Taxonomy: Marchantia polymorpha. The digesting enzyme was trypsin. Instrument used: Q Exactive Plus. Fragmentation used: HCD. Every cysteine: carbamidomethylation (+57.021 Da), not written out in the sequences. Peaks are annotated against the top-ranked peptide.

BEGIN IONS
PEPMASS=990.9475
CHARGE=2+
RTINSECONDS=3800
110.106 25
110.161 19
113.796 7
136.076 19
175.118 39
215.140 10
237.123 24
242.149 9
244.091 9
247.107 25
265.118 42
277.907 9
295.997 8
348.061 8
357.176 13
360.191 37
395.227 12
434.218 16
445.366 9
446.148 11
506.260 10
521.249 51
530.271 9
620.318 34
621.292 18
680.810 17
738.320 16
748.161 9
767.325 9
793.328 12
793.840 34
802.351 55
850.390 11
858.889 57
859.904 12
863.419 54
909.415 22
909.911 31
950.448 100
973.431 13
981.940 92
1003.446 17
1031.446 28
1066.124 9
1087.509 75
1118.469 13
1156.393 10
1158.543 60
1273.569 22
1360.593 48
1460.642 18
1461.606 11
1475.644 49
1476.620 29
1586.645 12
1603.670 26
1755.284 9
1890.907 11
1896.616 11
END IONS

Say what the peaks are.
175.118: y1 | 434.218: y3 | 521.249: y4 | 620.318: y5 | 863.419: y7 | 950.448: y8 | 1087.509: y9 | 1158.543: y10 | 1273.569: y11 | 1360.593: y12 | 680.810: y12^2 | 1475.644: y13 | 738.320: y13^2 | 1603.670: y14 | 802.351: y14^2 | 858.889: y15^2 | 909.415: y16^2 | 265.118: b2 | 506.260: b4 | 621.292: b5 | 1031.446: b9 | 1118.469: b10 | 1460.642: b13 | 1586.645: y14-NH3 | 793.840: y14-NH3^2 | 247.107: b2-H2O | 360.191: b3-H2O | 237.123: a2 | 1003.446: a9 | 981.940: p-H2O^2 | 215.140: int. TI | 242.149: int. IQ | 244.091: int. QD | 357.176: int. IQD | 446.148: int. QDSD | 136.076: imm(Y) | 909.911: y16^2+i

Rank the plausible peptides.
YTIQDSDAHSGWVSCVR (confidence 99%)

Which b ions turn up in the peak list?
b2, b4, b5, b9, b10 and b13.